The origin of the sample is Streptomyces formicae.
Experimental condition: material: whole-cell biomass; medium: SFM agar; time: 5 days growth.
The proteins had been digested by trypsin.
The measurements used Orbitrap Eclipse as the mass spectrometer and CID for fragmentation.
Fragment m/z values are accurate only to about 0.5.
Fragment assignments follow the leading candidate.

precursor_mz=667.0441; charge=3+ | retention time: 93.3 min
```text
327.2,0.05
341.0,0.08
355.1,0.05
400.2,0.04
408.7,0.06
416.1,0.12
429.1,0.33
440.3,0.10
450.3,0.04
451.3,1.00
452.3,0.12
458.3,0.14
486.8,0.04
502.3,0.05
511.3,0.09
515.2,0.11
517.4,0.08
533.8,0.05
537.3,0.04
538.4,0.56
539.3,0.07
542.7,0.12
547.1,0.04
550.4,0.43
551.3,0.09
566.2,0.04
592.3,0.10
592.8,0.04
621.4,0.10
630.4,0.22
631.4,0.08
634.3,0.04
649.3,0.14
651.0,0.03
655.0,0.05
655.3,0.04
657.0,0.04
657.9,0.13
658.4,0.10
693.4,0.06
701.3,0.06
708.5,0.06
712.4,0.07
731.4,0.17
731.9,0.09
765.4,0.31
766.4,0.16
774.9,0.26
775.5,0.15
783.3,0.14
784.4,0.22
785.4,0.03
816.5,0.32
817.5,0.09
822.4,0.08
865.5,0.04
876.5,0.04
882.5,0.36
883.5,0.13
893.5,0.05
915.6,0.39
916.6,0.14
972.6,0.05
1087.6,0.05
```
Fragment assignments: 451.3 y1, 538.4 y2, 784.4 y4, 542.7 y7(2+), 592.3 y8(2+), 517.4 b2, 630.4 b3, 816.5 b4, 915.6 b5, 458.3 b5(2+), 972.6 b6, 486.8 b6(2+), 1087.6 b7, 731.4 b10(2+), 774.9 b11(2+), 533.8 y7-18(2+), 657.0 b9-18(2+), 452.3 y1 M+1, 539.3 y2 M+1, 631.4 b3 M+1, 785.4 y4 M+1, 817.5 b4 M+1, 916.6 b5 M+1
Sequences that fit:
1) [+304.2071]-LVLWVGDQDMSK[+304.2071] | very strong, 99%
Formula: C78[13C]14H149N17[15N]4O25S; Calculated mass: 1998.1105 Da; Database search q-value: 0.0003; Protein match: TraB protein (KY5_2571, A0A291Q7A6); Location: 349-360; Precursor neutral mass: 1998.110 Da; Stretches of unproven order: L1-V2, D9-M10